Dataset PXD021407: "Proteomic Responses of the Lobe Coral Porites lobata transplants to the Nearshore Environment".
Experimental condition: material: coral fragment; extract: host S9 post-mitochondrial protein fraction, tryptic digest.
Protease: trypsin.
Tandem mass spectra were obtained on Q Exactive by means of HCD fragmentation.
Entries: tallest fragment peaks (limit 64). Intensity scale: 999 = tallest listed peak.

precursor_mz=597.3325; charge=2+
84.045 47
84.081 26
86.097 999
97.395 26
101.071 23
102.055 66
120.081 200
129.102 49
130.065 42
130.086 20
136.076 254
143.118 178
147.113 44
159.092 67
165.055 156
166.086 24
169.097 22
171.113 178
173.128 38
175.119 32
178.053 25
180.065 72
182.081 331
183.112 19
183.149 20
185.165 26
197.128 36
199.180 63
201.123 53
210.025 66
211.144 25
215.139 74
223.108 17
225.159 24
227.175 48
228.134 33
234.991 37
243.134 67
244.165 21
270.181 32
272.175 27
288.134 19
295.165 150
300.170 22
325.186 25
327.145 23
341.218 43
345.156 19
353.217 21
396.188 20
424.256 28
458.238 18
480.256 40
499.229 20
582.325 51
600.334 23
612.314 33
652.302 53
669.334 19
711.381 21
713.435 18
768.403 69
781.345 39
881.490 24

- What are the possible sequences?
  {"AVVTAGTWILY": 0.99}

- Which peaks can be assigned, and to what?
  86.097 = Imm-L/I; 182.081 = y1+; 136.076 = Imm-Y; 171.113 = b2+; 143.118 = a2+; 295.165 = y2+; 768.403 = b8-H2O+; 159.092 = Imm-W; 199.180 = IL-CO internal; 201.123 = VT internal; 582.325 = b7-H2O+; 227.175 = IL internal; 173.128 = VT-CO internal; 270.181 = b3+; 424.256 = b5-H2O+; 272.175 = WI-CO internal; 881.490 = b9-H2O+; 327.145 = GTW-H2O internal; 600.334 = b7+; 300.170 = WI internal; 353.217 = b4-H2O+; 345.156 = GTW internal; 183.112 = VT-H2O internal; 288.134 = TW internal; 458.238 = GTWI internal

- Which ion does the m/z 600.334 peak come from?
  That peak, m/z 600.334, is b7+: the first 7 residues (AVVTAGT), charge 1+.

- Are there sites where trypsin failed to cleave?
  No site was missed.